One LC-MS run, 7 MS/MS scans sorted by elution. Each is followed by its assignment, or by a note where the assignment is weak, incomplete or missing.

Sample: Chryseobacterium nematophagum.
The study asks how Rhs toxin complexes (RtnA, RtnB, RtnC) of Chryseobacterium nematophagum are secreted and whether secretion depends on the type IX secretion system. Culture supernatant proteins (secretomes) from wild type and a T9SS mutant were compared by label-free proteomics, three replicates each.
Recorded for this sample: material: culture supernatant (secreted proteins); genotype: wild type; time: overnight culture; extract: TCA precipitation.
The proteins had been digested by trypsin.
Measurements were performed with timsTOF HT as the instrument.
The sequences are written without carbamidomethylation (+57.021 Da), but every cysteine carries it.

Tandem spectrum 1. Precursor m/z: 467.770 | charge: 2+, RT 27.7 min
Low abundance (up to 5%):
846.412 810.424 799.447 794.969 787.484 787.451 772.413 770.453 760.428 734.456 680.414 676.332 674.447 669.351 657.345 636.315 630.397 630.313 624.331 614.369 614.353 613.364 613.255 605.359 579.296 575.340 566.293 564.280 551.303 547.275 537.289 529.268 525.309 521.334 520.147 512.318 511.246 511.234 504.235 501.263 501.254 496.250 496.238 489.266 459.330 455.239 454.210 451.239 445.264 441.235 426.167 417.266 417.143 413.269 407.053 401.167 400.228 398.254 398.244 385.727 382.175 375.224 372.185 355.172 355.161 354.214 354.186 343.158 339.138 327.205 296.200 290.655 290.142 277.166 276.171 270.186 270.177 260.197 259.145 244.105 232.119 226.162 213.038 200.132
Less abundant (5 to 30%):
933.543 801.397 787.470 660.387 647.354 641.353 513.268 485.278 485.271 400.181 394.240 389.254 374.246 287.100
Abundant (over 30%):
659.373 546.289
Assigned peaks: 259.15 (b2-NH3), 260.20 (y2), 276.17 (b2), 287.10 (GN[+0.9840]N internal), 385.73 (y7-NH3 2+), 389.25 (b3), 394.24 (y7 2+), 400.18 (LGN[+0.9840]N internal), 489.27 (y4), 529.27 (y5-NH3), 546.29 (y5), 659.37 (y6), 787.47 (y7)
Candidates, best first: {"FKLGN[+0.9840]NLK": "55%", "FKLGNN[+0.9840]LK": "45%"}
These differ only in where the modification sits.

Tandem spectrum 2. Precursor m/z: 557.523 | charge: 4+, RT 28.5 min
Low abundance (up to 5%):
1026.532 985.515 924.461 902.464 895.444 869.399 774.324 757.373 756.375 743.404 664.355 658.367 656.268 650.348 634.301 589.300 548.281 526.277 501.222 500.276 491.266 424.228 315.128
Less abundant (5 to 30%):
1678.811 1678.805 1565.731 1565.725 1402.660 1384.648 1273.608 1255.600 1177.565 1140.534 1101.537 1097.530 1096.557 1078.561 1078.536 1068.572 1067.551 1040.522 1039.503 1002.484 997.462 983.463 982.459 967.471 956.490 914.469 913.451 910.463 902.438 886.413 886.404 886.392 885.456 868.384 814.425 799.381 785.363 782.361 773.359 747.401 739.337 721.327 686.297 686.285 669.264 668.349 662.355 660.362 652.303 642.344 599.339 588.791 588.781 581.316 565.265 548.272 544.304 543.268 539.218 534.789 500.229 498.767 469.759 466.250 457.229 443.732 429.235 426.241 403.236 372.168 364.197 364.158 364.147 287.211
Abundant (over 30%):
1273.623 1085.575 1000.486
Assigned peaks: 403.24 (y3), 543.27 (y17 4+), 588.78 (y9 2+), 652.30 (y15 3+), 660.36 (y5), 662.36 (b6), 747.40 (y6), 910.46 (y7), 913.45 (y14 2+), 1039.50 (y8), 1255.60 (y10-H2O), 1273.62 (y10), 1384.65 (y11-H2O), 1402.66 (y11), 1565.73 (y12), 1678.81 (y13)
Candidates, best first: {"GKSEFIYEPHQ[+0.9840]YSEKIDR": "99%"}

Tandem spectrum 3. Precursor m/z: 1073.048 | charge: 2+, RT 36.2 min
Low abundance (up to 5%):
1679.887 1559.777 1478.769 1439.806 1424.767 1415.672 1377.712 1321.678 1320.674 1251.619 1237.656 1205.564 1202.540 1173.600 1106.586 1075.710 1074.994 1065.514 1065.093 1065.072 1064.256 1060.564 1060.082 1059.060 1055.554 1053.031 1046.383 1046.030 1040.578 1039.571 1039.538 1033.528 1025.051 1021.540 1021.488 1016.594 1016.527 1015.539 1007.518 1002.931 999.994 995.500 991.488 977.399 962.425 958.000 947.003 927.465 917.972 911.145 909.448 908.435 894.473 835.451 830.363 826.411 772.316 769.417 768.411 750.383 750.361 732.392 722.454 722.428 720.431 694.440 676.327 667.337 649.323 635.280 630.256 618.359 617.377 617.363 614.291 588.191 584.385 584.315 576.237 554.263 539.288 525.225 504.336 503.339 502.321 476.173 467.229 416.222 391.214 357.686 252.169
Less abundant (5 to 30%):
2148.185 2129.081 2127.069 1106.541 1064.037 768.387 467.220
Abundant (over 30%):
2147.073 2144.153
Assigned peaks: 467.23 (b4), 554.26 (b5), 617.36 (y5), 649.32 (b6-H2O), 667.34 (b6), 732.39 (y6), 750.38 (b7-H2O), 768.39 (b7), 908.44 (b9-H2O), 909.45 (b9-NH3), 947.00 (y17 2+), 991.49 (y8-H2O), 999.99 (b18 2+), 1015.54 (y18 2+), 1021.54 (b10-H2O), 1039.54 (b10), 1064.04 (precursor-H2O 2+), 1106.54 (y9), 1320.67 (y11), 1377.71 (y12), 1478.77 (y13)
Candidates, best first: {"N[+0.9840]HLTSLTGTLPNYDN[+0.9840]NKLK": "45%", "N[+0.9840]HLTSLTGTLPNYDNN[+0.9840]KLK": "40%", "N[+0.9840]HLTSLTGTLPN[+0.9840]YDNNKLK": "15%"}
These differ only in where the modification sits.

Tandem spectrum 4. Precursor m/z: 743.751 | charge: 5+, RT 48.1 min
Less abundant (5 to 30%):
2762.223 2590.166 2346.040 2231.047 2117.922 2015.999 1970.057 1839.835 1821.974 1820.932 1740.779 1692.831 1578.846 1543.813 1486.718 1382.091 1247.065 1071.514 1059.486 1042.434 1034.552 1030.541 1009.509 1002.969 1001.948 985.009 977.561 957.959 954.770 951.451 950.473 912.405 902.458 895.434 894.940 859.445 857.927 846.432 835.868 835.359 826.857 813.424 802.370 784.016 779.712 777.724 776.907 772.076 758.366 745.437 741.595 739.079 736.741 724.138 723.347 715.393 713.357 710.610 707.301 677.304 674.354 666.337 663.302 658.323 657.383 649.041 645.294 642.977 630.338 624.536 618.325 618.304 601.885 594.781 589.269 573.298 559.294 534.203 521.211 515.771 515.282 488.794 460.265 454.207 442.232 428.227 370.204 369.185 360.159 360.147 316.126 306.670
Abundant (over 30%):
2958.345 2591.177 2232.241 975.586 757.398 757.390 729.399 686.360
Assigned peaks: 360.16 (DPF internal), 686.36 (b8), 729.40 (a9), 757.40 (b9), 826.86 (y14-NH3 2+), 835.36 (y14 2+), 835.87 (y14 2+ iso1), 1001.95 (y17 2+), 1059.49 (y18 2+), 1247.07 (y21 2+), 1740.78 (y15), 1839.84 (y16), 2117.92 (y18), 2231.05 (y19), 2346.04 (y20), 2590.17 (y22), 2762.22 (y24), 2958.35 (y26)
Candidates, best first: {"ARGVTGSGAPVGDPFDIDYVAHEMGHQ[+0.9840]FGANHTFR": "55%", "ARGVTGSGAPVGDPFDIDYVAHEMGHQFGAN[+0.9840]HTFR": "25%"}
These differ only in where the modification sits.

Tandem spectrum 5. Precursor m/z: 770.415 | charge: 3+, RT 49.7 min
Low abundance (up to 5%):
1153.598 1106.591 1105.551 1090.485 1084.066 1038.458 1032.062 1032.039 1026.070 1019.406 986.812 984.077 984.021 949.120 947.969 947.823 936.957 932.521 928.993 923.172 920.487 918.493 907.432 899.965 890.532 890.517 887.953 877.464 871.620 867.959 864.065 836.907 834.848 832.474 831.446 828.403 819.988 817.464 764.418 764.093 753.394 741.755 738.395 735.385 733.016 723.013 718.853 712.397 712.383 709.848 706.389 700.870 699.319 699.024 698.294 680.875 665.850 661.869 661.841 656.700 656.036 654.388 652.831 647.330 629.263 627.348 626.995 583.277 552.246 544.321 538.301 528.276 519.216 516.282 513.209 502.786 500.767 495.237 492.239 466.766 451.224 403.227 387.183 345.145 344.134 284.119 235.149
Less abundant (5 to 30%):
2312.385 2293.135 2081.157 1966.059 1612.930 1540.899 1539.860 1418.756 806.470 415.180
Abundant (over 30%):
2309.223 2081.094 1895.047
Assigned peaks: none
Candidates, best first: no peptide assigned

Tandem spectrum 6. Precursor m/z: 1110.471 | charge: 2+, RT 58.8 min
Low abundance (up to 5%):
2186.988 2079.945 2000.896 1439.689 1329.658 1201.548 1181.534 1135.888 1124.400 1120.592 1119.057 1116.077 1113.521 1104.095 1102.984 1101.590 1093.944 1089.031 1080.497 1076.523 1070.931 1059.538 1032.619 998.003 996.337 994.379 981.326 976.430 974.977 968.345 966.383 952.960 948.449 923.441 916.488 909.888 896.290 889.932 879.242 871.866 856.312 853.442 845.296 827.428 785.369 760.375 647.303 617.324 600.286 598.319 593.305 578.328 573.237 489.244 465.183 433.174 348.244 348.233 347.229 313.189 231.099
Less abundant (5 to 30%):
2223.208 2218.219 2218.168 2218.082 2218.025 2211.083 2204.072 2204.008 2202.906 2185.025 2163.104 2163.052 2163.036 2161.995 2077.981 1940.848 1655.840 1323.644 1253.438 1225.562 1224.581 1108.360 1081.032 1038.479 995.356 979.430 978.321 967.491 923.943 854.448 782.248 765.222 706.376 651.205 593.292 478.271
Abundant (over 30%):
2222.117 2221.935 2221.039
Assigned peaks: 347.23 (y3), 478.27 (y4), 593.29 (y5), 651.21 (b5), 706.38 (y6), 765.22 (b6-NH3), 782.25 (b6), 785.37 (y13 2+), 853.44 (y7), 896.29 (b7), 967.49 (y8), 978.32 (b8-NH3), 979.43 (y16 2+), 995.36 (b8), 1124.40 (b9), 1225.56 (y10), 1253.44 (b10), 1940.85 (y16-NH3)
Candidates, best first: {"MMCNNMNVEQ[+0.9840]NFLDMISK": "85%", "MMCNNMNVEQNFLDMISK selected as M+1": "10%"}
Deamidation and a 13C precursor both add about 1 Da.

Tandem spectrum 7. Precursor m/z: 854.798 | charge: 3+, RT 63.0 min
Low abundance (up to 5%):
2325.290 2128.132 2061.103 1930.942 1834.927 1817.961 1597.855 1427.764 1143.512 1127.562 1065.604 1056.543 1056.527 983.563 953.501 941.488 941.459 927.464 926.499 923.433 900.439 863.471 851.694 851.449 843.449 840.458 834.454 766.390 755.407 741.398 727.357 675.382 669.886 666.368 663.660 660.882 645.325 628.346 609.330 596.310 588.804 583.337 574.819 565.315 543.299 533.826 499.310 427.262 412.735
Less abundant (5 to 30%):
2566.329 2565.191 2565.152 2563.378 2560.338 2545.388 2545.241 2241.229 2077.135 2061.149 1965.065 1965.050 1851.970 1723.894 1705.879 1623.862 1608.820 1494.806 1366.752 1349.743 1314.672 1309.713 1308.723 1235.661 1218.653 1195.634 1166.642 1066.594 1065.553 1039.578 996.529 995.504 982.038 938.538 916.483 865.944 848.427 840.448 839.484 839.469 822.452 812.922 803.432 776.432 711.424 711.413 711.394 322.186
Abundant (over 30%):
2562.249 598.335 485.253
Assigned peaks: 322.19 (y2), 427.26 (b4), 485.25 (y3), 574.82 (b11-H2O 2+), 598.34 (y4), 675.38 (b13-NH3 2+), 711.42 (y5), 803.43 (b15-H2O 2+), 822.45 (y6-NH3), 839.48 (y6), 938.54 (y7), 1065.60 (b10), 1166.64 (b11), 1195.63 (y9), 1235.66 (b12-H2O), 1308.72 (y10), 1349.74 (b13-NH3), 1366.75 (b13), 1494.81 (b14), 1623.86 (b15), 1705.88 (b16-NH3), 2077.14 (b19)
Candidates, best first: {"KALNAPIDELTSLQEVQILYFR selected as M+1": "55%", "KALNAPIDELTSLQ[+0.9840]EVQILYFR": "25%"}
Deamidation and a 13C precursor both add about 1 Da.